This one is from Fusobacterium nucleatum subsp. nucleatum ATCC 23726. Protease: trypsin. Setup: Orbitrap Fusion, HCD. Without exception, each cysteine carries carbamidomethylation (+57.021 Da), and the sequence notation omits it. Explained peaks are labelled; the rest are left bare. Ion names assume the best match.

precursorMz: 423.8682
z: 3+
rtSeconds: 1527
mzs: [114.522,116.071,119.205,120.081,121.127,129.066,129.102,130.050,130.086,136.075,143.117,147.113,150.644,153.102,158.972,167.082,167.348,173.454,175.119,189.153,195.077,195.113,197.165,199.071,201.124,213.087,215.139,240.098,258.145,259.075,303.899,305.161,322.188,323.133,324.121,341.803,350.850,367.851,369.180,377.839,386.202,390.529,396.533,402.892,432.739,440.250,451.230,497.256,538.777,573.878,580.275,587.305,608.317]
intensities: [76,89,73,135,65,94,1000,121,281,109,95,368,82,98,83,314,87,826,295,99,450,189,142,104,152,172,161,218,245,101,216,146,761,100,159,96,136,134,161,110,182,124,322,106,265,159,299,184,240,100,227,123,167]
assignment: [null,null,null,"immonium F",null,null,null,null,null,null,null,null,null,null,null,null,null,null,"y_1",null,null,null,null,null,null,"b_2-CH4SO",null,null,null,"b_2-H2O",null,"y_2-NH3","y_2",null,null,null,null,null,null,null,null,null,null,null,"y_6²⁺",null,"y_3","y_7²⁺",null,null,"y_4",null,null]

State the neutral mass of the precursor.
Subtract 1.00728 from the m/z and multiply the result by 3: 1268.583 Da.

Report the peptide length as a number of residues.
Number of residues: 9.

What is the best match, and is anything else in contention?
EM[Oxidation]ERKEEFR
Confidence: 99%
Lower-ranked matches: none in contention

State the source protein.
Adhesion protein FadA (HMPREF0397_2093, D5RFV8), residues 3 to 11.

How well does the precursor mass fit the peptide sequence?
Since the calculated m/z is 423.8679, the error works out to +0.7 ppm.

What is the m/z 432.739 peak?
m/z 432.739, ion y_6²⁺, the last 6 residues (RKEEFR), charge 2+.

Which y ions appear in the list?
y1, y2, y3, y4, y6 and y7.